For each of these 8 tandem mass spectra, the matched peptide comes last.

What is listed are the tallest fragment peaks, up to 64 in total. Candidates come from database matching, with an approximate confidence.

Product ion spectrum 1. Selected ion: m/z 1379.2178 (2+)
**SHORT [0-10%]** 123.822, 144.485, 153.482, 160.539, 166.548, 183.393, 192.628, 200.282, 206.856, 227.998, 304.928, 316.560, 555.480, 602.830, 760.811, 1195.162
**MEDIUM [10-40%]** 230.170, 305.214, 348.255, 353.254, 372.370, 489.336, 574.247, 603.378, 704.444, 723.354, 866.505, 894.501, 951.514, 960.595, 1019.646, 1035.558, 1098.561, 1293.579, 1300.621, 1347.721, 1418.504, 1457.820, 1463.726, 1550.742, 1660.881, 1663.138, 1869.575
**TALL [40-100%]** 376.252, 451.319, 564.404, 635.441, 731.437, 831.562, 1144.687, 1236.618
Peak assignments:
- y1 +K[TMTpro], 451.319
- y2 +L, 564.404
- y3 +A, 635.441
- y5 +PV, 831.562
- y8 +PSE, 1144.687
- y11 +PSE, 1457.820
- b1 +[TMTpro]-A, 376.252
- b2 +L, 489.336
- b3 +N, 603.378
- b4 +Q, 731.437
- b5 +Y, 894.501
- b6 +G, 951.514
- b7 +M[Oxidation], 1098.561
- b9 +SD, 1300.621
- b9-CH4SO, 1236.618
- a1, 348.255
- a5, 866.505
- whole tag, 305.214
Call: [TMTpro]-ALNQYGM[Oxidation]SDPSEPSEPVALK[TMTpro]
Match probability: 99%
Other contenders: n/a
Calculated monoisotopic mass: 2756.4188 Da | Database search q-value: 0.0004 | Protein match: Myomesin-3 (Myom3, A2ABU4)

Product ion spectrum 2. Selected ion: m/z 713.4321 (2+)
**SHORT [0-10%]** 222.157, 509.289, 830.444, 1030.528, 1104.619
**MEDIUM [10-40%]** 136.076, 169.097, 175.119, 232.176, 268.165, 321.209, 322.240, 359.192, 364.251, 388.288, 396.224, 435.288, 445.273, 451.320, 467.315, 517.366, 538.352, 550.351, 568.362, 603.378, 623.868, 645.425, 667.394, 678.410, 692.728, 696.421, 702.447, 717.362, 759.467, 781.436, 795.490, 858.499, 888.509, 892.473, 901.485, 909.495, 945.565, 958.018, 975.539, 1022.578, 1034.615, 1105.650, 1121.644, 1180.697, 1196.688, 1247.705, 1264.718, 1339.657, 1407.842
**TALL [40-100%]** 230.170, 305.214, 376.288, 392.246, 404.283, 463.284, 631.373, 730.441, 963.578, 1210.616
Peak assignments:
- y1 +K[TMTpro], 451.320
- y2 +S, 538.352
- y3 +E, 667.394
- y4 +N, 781.436
- y5 +Q, 909.495
- y6 +I, 1022.578
- b1 +[TMTpro]-V, 404.283
- b2 +I, 517.366
- b3 +Q, 645.425
- b4 +N, 759.467
- b5 +E, 888.509
- b6 +S, 975.539
- y5-NH3, 892.473
- a1, 376.288
- whole tag, 305.214
Call: [TMTpro]-VIQNESK[TMTpro]
Match probability: 99%
Other contenders: n/a
Calculated monoisotopic mass: 1424.8484 Da | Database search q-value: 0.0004 | Protein match: Centrosomal protein of 170 kDa (Cep170, Q6A065)

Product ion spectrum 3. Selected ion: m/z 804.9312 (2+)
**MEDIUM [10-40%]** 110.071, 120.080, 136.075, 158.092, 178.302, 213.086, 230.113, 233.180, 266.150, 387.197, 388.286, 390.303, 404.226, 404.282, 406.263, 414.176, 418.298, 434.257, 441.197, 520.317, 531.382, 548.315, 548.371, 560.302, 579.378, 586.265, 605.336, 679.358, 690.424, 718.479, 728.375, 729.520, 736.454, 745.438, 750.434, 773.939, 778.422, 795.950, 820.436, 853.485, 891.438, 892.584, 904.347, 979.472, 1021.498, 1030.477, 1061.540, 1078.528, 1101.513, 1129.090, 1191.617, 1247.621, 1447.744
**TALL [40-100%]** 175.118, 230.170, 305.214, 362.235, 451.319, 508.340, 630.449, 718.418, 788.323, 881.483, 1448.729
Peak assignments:
- y1 +K[+304.2071], 451.319
- y2 +G, 508.340
- y3 +A, 579.378
- y4 +C[+45.9877], 728.375
- y5 +Y, 891.438
- y7 +GL, 1061.540
- y8 +W, 1247.621
- b1 +[+304.2071]-G, 362.235
- b2 +W, 548.315
- b3 +G, 605.336
- b4 +L, 718.418
- b5 +Y, 881.483
- b6 +C[+45.9877], 1030.477
- b7 +A, 1101.513
- a2, 520.317
- a4, 690.424
- a5, 853.485
- Imm-Y, 136.075
- whole tag, 305.214
Call: [+304.2071]-GWGLYC[+45.9877]AGK[+304.2071]
Match probability: 90%
Other contenders: n/a
Protein match: Sepiapterin reductase (Spr, Q64105)

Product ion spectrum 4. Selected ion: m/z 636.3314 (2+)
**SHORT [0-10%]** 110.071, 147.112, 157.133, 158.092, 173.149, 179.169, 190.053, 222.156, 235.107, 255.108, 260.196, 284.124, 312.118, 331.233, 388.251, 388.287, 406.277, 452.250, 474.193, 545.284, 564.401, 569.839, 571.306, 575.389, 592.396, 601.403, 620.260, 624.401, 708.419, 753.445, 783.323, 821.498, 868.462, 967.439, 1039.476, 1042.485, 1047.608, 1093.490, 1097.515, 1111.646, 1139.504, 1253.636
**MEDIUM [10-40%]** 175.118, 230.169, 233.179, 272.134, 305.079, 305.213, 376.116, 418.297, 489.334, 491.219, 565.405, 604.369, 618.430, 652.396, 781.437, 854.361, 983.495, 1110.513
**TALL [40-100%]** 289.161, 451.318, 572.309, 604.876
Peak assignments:
- y1 +R, 175.118
- y2 +N, 289.161
- y4 +SD, 491.219
- y5 +E, 620.260
- y6 +Y, 783.323
- y7 +A, 854.361
- b1 +[TMTpro]-L, 418.297
- b2 +A, 489.334
- b3 +Y, 652.396
- b4 +E, 781.437
- b5 +S, 868.462
- b6 +D, 983.495
- y1-NH3, 158.092
- y2-NH3, 272.134
- y4-NH3, 474.193
- a3, 624.401
- a4, 753.445
- whole tag, 305.213
Call: [TMTpro]-LAYESDNR
Match probability: 99%
Other contenders: n/a
Calculated monoisotopic mass: 1270.6478 Da | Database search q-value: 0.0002 | Protein match: Tetratricopeptide repeat protein 19, mitochondrial (Ttc19, Q8CC21)

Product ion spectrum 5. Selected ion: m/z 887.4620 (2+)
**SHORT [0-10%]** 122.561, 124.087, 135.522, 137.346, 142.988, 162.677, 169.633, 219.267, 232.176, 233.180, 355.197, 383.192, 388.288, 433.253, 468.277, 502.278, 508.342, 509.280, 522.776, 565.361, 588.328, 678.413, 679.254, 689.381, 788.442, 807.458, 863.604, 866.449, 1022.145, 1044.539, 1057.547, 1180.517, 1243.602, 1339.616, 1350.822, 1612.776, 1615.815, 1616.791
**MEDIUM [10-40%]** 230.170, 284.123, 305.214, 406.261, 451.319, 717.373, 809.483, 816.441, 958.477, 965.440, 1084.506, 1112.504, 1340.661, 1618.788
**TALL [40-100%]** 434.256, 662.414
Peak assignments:
- y1 +K[+304.2071], 451.319
- y2 +G, 508.342
- y3 +G, 565.361
- y4 +P, 662.414
- y5 +F, 809.483
- y6 +C[+45.9877], 958.477
- y7 +V, 1057.547
- y9 +GE, 1243.602
- y10 +P, 1340.661
- b1 +[+304.2071]-E, 434.256
- b3 +PG, 588.328
- b4 +E, 717.373
- b5 +V, 816.441
- b6 +C[+45.9877], 965.440
- b7 +F, 1112.504
- a1, 406.261
- a4, 689.381
- a5, 788.442
- a7, 1084.506
- PGE internal, 284.123
- PGEV internal, 383.192
- PGEVC[+45.9877]F internal, 679.254
- whole tag, 305.214
Call: [+304.2071]-EPGEVC[+45.9877]FPGGK[+304.2071]
Match probability: 90%
Other contenders: n/a
Protein match: Peroxisomal coenzyme A diphosphatase NUDT7 (Nudt7, Q99P30)

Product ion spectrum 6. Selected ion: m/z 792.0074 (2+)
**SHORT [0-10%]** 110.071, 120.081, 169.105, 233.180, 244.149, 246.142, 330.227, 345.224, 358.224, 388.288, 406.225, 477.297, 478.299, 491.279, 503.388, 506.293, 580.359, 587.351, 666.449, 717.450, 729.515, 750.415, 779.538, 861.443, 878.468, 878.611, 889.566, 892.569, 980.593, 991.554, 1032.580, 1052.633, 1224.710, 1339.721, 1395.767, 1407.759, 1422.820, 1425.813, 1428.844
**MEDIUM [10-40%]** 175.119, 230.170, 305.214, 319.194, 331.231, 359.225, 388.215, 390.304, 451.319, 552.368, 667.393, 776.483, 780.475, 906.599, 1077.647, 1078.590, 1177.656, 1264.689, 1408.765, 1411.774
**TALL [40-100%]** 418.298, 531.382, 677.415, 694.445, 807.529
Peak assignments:
- y1 +K[TMTpro], 451.319
- y2 +E, 580.359
- y3 +P, 677.415
- y4 +V, 776.483
- y5 +L, 889.566
- y6 +Y, 1052.633
- b1 +[TMTpro]-L, 418.298
- b2 +I, 531.382
- b3 +Y, 694.445
- b4 +L, 807.529
- b5 +V, 906.599
- a1, 390.304
- a2, 503.388
- a3, 666.449
- a4, 779.538
- whole tag, 305.214
Call: [TMTpro]-LIYLVPEK[TMTpro]
Match probability: 99%
Other contenders: n/a
Calculated monoisotopic mass: 1581.9991 Da | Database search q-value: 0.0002

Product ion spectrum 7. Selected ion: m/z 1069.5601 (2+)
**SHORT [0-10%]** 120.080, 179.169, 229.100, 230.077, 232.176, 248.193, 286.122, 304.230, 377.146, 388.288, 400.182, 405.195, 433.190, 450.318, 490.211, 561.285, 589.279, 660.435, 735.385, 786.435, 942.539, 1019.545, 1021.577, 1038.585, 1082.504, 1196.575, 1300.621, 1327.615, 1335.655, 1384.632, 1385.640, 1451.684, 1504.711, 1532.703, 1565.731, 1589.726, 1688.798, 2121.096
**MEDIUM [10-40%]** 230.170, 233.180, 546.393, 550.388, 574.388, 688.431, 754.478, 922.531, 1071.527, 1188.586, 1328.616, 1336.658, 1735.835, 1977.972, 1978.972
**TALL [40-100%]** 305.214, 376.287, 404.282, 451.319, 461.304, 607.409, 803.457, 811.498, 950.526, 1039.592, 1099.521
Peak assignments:
- y1 +K[+304.2071], 451.319
- y2 +V, 550.388
- y3 +G, 607.409
- y4 +F, 754.478
- y5 +G, 811.498
- y6 +M, 942.539
- y7 +P, 1039.592
- y8 +C[+45.9877], 1188.586
- y9 +F, 1335.655
- b1 +[+304.2071]-V, 404.282
- b2 +G, 461.304
- b3 +I, 574.388
- b4 +N, 688.431
- b5 +D, 803.457
- b6 +F, 950.526
- b7 +C[+45.9877], 1099.521
- b8 +P, 1196.575
- b9 +M, 1327.615
- b10 +G, 1384.632
- b5-NH3, 786.435
- b7-NH3, 1082.504
- a1, 376.287
- a3, 546.393
- a4, 660.435
- a6, 922.531
- a7, 1071.527
- PM internal, 229.100
- ND internal, 230.077
- PMG internal, 286.122
- NDF internal, 377.146
- GIND internal, 400.182
- PMGF internal, 433.190
- PMGFG internal, 490.211
- PMGFGV internal, 589.279
- Imm-F, 120.080
- whole tag, 305.214
Call: [+304.2071]-VGINDFC[+45.9877]PMGFGVK[+304.2071]
Match probability: 90%
Other contenders: n/a
Protein match: Biglycan (Bgn, P28653)

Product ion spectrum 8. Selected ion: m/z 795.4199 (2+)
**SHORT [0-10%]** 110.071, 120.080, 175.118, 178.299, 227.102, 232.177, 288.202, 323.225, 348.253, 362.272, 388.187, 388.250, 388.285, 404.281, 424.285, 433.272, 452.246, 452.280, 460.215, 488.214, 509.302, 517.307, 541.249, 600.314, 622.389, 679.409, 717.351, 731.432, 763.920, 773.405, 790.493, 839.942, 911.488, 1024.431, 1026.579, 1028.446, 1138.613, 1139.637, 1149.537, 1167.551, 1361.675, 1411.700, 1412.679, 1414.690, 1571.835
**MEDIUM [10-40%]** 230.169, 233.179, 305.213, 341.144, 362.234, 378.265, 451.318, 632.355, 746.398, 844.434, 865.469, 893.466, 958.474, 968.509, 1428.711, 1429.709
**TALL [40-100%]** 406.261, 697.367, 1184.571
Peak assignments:
- y1 +K[+304.2071], 451.318
- y2 +C[+45.9877], 600.314
- y3 +P, 697.367
- y4 +F, 844.434
- y5 +N, 958.474
- y7 +PE, 1184.571
- b1 +[+304.2071]-T, 406.261
- b3 +PE, 632.355
- b4 +N, 746.398
- b5 +F, 893.466
- y7-NH3, 1167.551
- a1, 378.265
- a5, 865.469
- PE internal, 227.102
- PEN internal, 341.144
- PENF internal, 488.214
- Imm-F, 120.080
- whole tag, 305.213
Call: [+304.2071]-TPENFPC[+45.9877]K[+304.2071]
Match probability: 90%
Other contenders: n/a
Protein match: Plasminogen (Plg, P20918)

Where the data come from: Sample from Mus musculus. Proteomic atlas of aging across eight mouse tissues (aorta, brain, heart, kidney, liver, lung, gastrocnemius muscle, abdominal skin) from male mice aged 6, 15, 24 and 30 months, with 4 biological replicates per age. Whole-tissue lysates and, for five tissues, a low-soluble protein-enriched fraction were analysed with TMT16plex labelling, so each multiplexed run combines all ages. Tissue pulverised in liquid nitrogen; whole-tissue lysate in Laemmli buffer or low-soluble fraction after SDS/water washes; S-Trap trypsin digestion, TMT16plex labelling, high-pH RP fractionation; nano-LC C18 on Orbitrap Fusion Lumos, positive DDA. Cleaved with trypsin. Acquisition was done on Orbitrap Fusion Lumos.